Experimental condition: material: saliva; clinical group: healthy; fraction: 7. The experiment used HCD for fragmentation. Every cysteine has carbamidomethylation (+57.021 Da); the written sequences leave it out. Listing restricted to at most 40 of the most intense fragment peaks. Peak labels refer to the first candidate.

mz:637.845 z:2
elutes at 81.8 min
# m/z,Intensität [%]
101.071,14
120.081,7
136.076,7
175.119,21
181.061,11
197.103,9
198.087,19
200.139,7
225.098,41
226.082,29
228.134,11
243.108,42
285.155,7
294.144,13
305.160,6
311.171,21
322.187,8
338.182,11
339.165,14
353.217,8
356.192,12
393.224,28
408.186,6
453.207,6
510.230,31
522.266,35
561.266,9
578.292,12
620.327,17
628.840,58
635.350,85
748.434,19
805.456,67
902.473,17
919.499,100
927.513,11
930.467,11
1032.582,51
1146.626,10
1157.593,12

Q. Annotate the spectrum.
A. a1+ 101.071 | F immonium 120.081 | y1+ 175.119 | int NI-CO 200.139 | b2-H2O+ 225.098 | b2-NH3+ 226.082 | int NI 228.134 | b2+ 243.108 | int ING 285.155 | y2-NH3+ 305.160 | y2+ 322.187 | b3-H2O+ 338.182 | b3-NH3+ 339.165 | b3+ 356.192 | y3+ 393.224 | b4-NH3+ 453.207 | b5-NH3+ 510.230 | y4+ 522.266 | parent-H2O++ 628.840 | y5+ 635.350 | y6+ 748.434 | y7+ 805.456 | y8-NH3+ 902.473 | y8+ 919.499 | y9+ 1032.582 | y10+ 1146.626

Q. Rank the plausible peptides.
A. QNINGIIEAFR [99%]